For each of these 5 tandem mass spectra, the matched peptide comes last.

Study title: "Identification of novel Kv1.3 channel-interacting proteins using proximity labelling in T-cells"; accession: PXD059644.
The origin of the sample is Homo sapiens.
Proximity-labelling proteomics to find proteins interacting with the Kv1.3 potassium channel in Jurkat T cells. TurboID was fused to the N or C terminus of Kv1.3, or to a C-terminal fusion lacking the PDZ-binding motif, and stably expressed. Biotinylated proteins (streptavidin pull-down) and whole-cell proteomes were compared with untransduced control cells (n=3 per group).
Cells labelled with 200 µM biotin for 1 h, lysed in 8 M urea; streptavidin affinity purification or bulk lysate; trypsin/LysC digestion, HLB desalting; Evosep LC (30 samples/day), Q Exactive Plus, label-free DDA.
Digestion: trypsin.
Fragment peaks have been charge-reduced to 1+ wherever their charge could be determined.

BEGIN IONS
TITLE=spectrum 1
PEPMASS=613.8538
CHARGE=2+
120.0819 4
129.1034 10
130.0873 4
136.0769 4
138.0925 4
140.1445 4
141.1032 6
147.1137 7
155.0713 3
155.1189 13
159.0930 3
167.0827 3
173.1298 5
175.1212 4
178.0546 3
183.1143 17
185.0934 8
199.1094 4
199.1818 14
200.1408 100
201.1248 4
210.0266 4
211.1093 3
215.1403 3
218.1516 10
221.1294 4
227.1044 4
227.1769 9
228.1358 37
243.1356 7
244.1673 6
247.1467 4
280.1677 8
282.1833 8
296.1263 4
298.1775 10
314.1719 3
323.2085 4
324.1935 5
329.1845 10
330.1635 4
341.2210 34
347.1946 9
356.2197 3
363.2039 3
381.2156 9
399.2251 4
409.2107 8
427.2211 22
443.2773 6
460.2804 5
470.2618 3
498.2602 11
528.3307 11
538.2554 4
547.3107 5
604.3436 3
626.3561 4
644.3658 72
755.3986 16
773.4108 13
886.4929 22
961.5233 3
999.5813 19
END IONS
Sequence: NLLLEPSLEAK, very strong
Assignments:
y1-H2O	129.1034
y1-NH3	130.0873
y1	147.1137
PS-H2O internal	167.0827
PS internal	185.0934
EP-CO internal	199.1094
LL-CO internal	199.1818
a2	200.1408
y2-NH3	201.1248
b2-NH3	211.1093
LE-CO internal	215.1403
y2	218.1516
EP internal	227.1044
LL internal	227.1769
b2	228.1358
LE internal	243.1356
PSL-H2O internal	280.1677
PSL internal	298.1775
y6-NH3^2+	314.1719
b3-H2O	323.2085
b3-NH3	324.1935
y3-H2O	329.1845
b3	341.2210
y3	347.1946
LLE internal	356.2197
LEPS internal	427.2211
y4	460.2804
PSLEA internal	498.2602
y5	547.3107
y6-H2O	626.3561
y6	644.3658
y7-H2O	755.3986
y7	773.4108
y8	886.4929
y9	999.5813

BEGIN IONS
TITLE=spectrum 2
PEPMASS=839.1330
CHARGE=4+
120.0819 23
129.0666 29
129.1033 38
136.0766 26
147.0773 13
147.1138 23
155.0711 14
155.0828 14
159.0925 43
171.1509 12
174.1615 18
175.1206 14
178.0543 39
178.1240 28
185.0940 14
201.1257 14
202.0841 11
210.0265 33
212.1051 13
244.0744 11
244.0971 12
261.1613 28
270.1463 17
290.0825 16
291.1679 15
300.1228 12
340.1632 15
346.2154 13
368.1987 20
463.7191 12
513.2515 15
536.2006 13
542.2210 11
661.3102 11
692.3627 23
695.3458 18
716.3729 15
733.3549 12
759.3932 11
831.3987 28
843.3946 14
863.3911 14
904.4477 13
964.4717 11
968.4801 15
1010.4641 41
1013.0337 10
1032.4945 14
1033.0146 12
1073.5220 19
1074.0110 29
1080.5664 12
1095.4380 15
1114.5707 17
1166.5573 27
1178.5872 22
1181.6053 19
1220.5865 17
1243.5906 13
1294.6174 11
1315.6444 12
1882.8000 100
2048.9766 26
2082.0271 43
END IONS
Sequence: SGNSDVYENEIPGGQYTNLHFQAHSM(ox)GLGSK, strong
Assignments:
imm(F)	120.0819
y1-H2O	129.1033
imm(Y)	136.0766
y1	147.1138
y3	291.1679
b6-H2O	542.2210
y7	695.3458
y28^3+	1032.4945
y20^2+	1073.5220
b10	1095.4380
y11-CH4SO	1114.5707
y11	1178.5872
y12	1315.6444
y19	2048.9766
y20-CH4SO	2082.0271

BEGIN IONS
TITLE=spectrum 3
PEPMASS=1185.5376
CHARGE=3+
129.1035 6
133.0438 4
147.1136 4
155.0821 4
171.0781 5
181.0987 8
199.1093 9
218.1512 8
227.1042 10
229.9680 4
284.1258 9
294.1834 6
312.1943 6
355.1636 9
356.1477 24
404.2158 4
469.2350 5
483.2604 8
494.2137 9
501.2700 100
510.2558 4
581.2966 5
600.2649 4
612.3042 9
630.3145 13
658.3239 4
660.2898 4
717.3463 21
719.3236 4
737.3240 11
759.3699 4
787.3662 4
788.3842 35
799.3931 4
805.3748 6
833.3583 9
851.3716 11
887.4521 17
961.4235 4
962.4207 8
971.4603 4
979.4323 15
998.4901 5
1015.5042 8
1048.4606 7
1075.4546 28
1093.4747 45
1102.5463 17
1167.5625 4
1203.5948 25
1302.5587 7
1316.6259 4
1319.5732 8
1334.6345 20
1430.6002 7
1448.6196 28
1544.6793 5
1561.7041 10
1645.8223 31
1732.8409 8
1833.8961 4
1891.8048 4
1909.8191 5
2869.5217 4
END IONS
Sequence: ENENIHNQNPEELC(cam)TSPTLMTSQVASEPGEAK, very strong
Assignments:
y1-H2O	129.1035
imm(C(cam))	133.0438
y1	147.1136
PG internal	155.0821
PT-H2O internal	181.0987
PT internal	199.1093
y2	218.1512
PE internal	227.1042
EPG internal	284.1258
PTL-H2O internal	294.1834
PTL internal	312.1943
PGEA internal	355.1636
PEE internal	356.1477
y4	404.2158
PEEL internal	469.2350
y5-H2O	483.2604
HNQN internal	494.2137
y5	501.2700
b5	600.2649
y6-H2O	612.3042
y6	630.3145
b11^2+	660.2898
y7	717.3463
b6-H2O	719.3236
b6	737.3240
y8	788.3842
b7-H2O	833.3583
b7	851.3716
y9	887.4521
b8-H2O	961.4235
b8	979.4323
y10-NH3	998.4901
y10	1015.5042
b9-H2O	1075.4546
b9	1093.4747
y11	1102.5463
y12	1203.5948
y13-H2O	1316.6259
b11	1319.5732
y13	1334.6345
b12-H2O	1430.6002
b12	1448.6196
b13-NH3	1544.6793
b13	1561.7041
y16	1645.8223
y17	1732.8409
y18	1833.8961
b16-H2O	1891.8048
b16	1909.8191

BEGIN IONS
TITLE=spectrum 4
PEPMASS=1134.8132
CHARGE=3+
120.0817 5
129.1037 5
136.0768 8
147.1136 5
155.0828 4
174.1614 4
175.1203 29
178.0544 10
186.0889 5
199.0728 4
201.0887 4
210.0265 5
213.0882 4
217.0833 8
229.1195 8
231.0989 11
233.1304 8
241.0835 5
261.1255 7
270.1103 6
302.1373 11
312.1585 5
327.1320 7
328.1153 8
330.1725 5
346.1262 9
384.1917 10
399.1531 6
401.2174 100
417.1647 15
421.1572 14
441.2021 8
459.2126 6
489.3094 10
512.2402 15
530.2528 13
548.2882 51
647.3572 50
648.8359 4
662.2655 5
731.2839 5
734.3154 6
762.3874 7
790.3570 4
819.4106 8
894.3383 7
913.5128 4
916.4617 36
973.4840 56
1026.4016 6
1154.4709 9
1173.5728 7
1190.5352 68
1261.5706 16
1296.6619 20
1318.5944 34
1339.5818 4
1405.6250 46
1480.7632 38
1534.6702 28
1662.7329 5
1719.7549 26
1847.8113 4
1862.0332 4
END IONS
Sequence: LDTEAPYC(cam)GPSSYNQGQESGAGC(cam)GPGDVFPER, very strong
Assignments:
imm(F)	120.0817
imm(Y)	136.0768
GP internal	155.0828
y1	175.1203
QG internal	186.0889
DT-H2O internal	199.0728
EA internal	201.0887
TE-H2O internal	213.0882
DT internal	217.0833
b2	229.1195
TE internal	231.0989
PY-CO internal	233.1304
PY internal	261.1255
PGD internal	270.1103
TEA internal	302.1373
b3-H2O	312.1585
GPGD internal	327.1320
DTE-H2O internal	328.1153
b3	330.1725
DTE internal	346.1262
y3-NH3	384.1917
y3	401.2174
DTEA internal	417.1647
PYC(cam) internal	421.1572
b4-H2O	441.2021
b4	459.2126
b5-H2O	512.2402
b5	530.2528
y4	548.2882
y5	647.3572
PYC(cam)GPS internal	662.2655
y6	762.3874
y7	819.4106
y8	916.4617
y9	973.4840
y11	1190.5352
y12	1261.5706
y13	1318.5944
y14	1405.6250
y15	1534.6702
y16	1662.7329
y17	1719.7549
y18	1847.8113

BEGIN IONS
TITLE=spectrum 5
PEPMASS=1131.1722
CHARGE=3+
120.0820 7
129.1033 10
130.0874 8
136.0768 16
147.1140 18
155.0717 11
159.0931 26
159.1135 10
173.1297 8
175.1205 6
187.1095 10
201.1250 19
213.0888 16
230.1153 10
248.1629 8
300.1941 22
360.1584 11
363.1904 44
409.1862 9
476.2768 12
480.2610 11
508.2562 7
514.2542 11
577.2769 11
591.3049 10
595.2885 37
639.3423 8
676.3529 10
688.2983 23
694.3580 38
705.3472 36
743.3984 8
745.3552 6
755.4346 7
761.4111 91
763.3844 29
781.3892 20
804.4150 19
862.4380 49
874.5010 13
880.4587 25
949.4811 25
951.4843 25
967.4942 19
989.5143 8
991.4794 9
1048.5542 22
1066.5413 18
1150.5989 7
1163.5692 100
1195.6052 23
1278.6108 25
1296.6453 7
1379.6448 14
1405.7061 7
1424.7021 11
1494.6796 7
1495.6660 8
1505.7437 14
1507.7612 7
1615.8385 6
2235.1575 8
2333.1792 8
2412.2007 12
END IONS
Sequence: SVVGHDVSVSVETQGDDWDTDPDFVNDISEK, very strong
Assignments:
imm(F)	120.0820
y1-H2O	129.1033
y1-NH3	130.0874
y1	147.1140
imm(W)	159.0931
a2	159.1135
IS-CO internal	173.1297
b2	187.1095
IS internal	201.1250
DP internal	213.0888
TQ internal	230.1153
PDF internal	360.1584
y3	363.1904
VGHD internal	409.1862
y4	476.2768
b5	480.2610
b6-H2O	577.2769
y5	591.3049
b6	595.2885
b7-H2O	676.3529
PDFVND internal	688.2983
b7	694.3580
y6	705.3472
b8-H2O	763.3844
b8	781.3892
y7	804.4150
b9	880.4587
b10-H2O	949.4811
y8	951.4843
b10	967.4942
b11-H2O	1048.5542
y10	1163.5692
b12	1195.6052
b13	1296.6453
y12	1379.6448
b14	1424.7021
y13	1494.6796